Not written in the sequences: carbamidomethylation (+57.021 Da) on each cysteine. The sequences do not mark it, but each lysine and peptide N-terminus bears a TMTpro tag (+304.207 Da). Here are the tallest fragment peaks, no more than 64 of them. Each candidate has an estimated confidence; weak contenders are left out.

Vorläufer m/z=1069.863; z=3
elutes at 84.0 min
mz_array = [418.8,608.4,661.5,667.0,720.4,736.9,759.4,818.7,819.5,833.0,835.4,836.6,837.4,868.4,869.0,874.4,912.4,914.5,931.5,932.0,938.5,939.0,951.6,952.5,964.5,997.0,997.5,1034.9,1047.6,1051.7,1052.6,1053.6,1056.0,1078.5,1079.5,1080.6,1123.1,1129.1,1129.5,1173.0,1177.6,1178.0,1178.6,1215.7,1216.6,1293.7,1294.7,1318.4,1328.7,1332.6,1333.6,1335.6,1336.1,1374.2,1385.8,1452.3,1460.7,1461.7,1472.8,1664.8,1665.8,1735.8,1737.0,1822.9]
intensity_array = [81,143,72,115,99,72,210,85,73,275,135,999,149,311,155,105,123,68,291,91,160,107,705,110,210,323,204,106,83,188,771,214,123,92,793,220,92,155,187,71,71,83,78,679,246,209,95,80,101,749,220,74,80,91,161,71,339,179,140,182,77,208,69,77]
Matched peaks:
y5: 836.6
b8: 1079.5
y7: 1052.6
b11: 1332.6
y6: 951.6
y8: 1215.7
b12: 1460.7
b18++: 997.0
b15++: 868.4
b17-H2O++: 931.5
b14++: 833.0
y8 iso1: 1216.6
b8 iso1: 1080.6
b11 iso1: 1333.6
y7 iso1: 1053.6
b13++: 759.4
b7: 964.5
b15: 1735.8
b20++: 1129.5
b14: 1664.8
b12 iso1: 1461.7
y10: 1385.8
y15++: 938.5
y5 iso1: 837.4
y3-NH3 or y8++: 608.4
y11: 1472.8
b6: 835.4
b16++: 912.4
b11++: 667.0
y6 iso1: 952.5
y14++: 874.4
y9: 1328.7
b5: 720.4
b19++: 1078.5
b24++: 1336.1
y22++: 1318.4
b14 iso1: 1665.8
b16: 1822.9
y5-NH3: 819.5
y11++: 736.9
b21-H2O++: 1177.6
b15 iso1: 1737.0
Hits:
1) GGGPFDEDPGVQGFASGLYTDPNSSK: 99%
Mods: only the fixed ones | Elemental formula: C129[13C]14H213N31[15N]4O48 | Theoretical neutral mass: 3206.5653 Da | Intensity explained: 82% | Bond coverage: 17 of 25 | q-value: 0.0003 | Protein match: Neopullulanase / Maltodextrin glucosidase (KY5_2221c, A0A291Q692) | Species: Streptomyces formicae | Precursor neutral mass: 3206.567 Da | Stretches of unproven order: G1-P4, P9-V11, P22-S24, S25-K26

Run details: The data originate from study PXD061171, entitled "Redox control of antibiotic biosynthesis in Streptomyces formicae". The sample under study is from Streptomyces formicae. Protease used: trypsin. The measurements used Orbitrap Eclipse as the mass spectrometer and CID for fragmentation. MS2 resolution: low (0.5 m/z tolerance).